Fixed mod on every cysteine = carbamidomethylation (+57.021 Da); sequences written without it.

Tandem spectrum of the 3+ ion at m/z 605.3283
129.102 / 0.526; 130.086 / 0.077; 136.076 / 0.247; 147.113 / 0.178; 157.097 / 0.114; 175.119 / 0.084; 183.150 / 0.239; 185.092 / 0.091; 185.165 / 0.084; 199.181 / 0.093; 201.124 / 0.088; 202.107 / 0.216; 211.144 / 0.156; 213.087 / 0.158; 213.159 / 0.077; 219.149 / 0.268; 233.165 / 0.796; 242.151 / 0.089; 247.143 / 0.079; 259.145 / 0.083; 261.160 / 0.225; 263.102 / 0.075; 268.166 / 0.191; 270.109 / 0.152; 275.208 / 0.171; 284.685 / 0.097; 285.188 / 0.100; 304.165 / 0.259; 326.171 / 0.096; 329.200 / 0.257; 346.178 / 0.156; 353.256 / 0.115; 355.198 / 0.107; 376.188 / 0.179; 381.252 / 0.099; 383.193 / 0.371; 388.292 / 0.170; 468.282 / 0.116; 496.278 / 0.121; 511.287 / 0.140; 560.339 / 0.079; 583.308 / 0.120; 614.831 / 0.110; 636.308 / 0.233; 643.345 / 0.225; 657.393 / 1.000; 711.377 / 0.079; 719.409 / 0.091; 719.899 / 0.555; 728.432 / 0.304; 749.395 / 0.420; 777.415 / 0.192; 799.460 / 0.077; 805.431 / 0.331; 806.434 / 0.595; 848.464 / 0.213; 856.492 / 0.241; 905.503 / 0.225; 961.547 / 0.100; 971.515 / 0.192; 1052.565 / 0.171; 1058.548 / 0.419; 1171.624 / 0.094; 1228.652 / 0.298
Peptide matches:
1. IFDPLGLSDGAAPGDIKK	confident, 99%
Chemical formula: C82H132N20O26 | Calculated mass: 1812.9622 Da | Explained intensity: 63% | Bonds covered: 13 of 17 | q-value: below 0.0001 | Order not fixed by the main ion series: I1-F2, P4-L5, G10-A11, G14-D15
Annotated peaks: y1-H2O = 129.102 | y1-NH3 = 130.086 | y1 = 147.113 | int PL-CO = 183.150 | int DP-CO = 185.092 | int LS = 201.124 | int PL = 211.144 | int DP = 213.087 | a2 = 233.165 | b2 = 261.160 | int FD = 263.102 | int PLG = 268.166 | int PGD = 270.109 | y2 = 275.208 | int DPL = 326.171 | y6 2+ = 329.200 | b3 = 376.188 | int PLGL = 381.252 | int DPLG = 383.193 | y3 = 388.292 | int PLGLS = 468.282 | int PGDIK = 511.287 | y5 = 560.339 | int PLGLSD = 583.308 | y13 2+ = 614.831 | b6 = 643.345 | y6 = 657.393 | y15 2+ = 719.899 | y7 = 728.432 | y16 2+ = 777.415 | y9 = 856.492 | y10 = 971.515 | y11 = 1058.548 | y12 = 1171.624 | y13 = 1228.652
Probable second peptide in the scan: YSLVLFQEGR, charge 2, m/z 606.32; its peaks: y1 = 175.119 | y5 = 636.308 | y6 = 749.395 | y7 = 848.464 | y8 = 961.547

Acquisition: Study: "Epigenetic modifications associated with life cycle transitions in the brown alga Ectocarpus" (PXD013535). Taxon: Ectocarpus siliculosus. Conditions of this sample: strain: Ec32; material: histones from isolated nuclei; extract: acid-extracted histones, SDS-PAGE gel band, protease digest. Digest: trypsin. MS2 spectra: HCD, acquired on Q Exactive HF-X.